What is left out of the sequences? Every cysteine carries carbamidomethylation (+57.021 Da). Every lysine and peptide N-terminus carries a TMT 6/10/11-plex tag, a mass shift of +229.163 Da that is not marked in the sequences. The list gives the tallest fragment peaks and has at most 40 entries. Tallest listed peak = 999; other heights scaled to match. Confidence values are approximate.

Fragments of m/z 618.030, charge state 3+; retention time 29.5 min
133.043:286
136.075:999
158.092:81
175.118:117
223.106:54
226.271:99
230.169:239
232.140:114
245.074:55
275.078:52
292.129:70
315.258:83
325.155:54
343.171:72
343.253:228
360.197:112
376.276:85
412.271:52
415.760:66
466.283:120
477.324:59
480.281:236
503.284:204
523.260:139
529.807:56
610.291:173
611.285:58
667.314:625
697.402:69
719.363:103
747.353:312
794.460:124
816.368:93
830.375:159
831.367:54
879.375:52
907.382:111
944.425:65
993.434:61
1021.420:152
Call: KNEEVPGYTK
ID confidence: 99%
Molecular formula: C75[13C]12H141N16[15N]3O24 | Monoisotopic mass: 1851.0710 Da | Matched intensity: 32% | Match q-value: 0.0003 | Neutral mass: 1851.068 Da | Stretches of unproven order: K1-E3, G7-Y8
What each peak is:
* 136.08 = Imm-Y
* 230.17 = tag ion
* 480.28 = b4^2+
* 794.46 = y5
* 376.28 = y1
* 697.40 = y4
* 415.76 = b3^2+
* 477.32 = y2

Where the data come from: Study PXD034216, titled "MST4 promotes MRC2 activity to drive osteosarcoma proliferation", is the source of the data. Species sampled: Homo sapiens. Enzymatic digestion was performed using trypsin. Instrument: Orbitrap Fusion, HCD.